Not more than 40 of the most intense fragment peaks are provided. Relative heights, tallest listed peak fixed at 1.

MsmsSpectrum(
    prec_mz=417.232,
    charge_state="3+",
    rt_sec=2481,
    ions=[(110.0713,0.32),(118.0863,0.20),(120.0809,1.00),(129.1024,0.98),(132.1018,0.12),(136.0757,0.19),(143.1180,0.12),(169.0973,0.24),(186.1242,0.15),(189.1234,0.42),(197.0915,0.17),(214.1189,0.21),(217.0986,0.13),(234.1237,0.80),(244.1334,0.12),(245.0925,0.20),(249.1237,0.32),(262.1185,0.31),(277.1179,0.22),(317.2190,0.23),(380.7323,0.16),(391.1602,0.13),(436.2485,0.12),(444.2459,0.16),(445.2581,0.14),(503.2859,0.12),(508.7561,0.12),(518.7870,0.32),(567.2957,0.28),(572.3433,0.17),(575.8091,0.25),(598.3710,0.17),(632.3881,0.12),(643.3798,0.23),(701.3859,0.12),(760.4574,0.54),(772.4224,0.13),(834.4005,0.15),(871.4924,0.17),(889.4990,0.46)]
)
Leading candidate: VNFESDKLKAV [0.99]
Mods: none | Molecular formula: C56H92N14O18 | Explained intensity: 64% | Backbone bonds with an ion: 7 of 10 | Protein match: Protein-glutamine gamma-glutamyltransferase 2 (TGM2, P21980) | Location: 666-676 | Neutral mass: 1248.674 Da | Residues the ladder does not order: S5-L8
Ions assigned:
mz,ion
118.09,y1
120.08,immonium F
186.12,a2
189.12,y2
197.09,b2-17
214.12,b2
234.12,internal NF-28
249.12,internal FE-28
262.12,internal NF
277.12,internal FE
317.22,y3
380.73,y7(2+)
391.16,internal NFE
436.25,y8-18(2+)
444.25,internal SDKL
445.26,y8(2+)
518.79,y9(2+)
567.30,y10-17(2+)
575.81,y10(2+)
760.46,y7
871.49,y8-18
889.50,y8

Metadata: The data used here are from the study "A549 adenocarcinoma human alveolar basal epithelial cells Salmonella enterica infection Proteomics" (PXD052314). The study's record names Escherichia coli and Homo sapiens. Sample conditions: strain: A549; material: cells. The peptides were measured without protease digestion. The mass spectrometer used was Orbitrap Exploris 480, with HCD as the fragmentation method.